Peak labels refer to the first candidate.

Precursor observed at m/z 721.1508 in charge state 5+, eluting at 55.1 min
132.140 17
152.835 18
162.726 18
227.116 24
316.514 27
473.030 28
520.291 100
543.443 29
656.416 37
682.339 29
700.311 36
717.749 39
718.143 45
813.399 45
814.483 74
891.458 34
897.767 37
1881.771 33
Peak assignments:
520.29,y(4)
700.31,b(5)
717.75,parent-NH3⁵⁺
813.40,b(6)
Candidate: NREWNIVESEKALVAESHNMKNQQMDPFTR
Confidence: 60%
Other contenders: none close

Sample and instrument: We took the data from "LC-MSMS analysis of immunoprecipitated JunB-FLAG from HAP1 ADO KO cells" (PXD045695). Organism(s): Homo sapiens. Conditions of this sample: strain: HAP1; material: cells; genotype: ADO knockout, transfected with JUNB-FLAG plasmid; health: chronic myelogenous leukemia derived cell line; treatment: non-targeting control siRNA; dose: 25 nM siRNA; medium: IMDM; extract: JUNB-FLAG immunoprecipitation (Flag-Trap), Arg-C digest. The instrument was Orbitrap Eclipse, and the fragmentation method was HCD.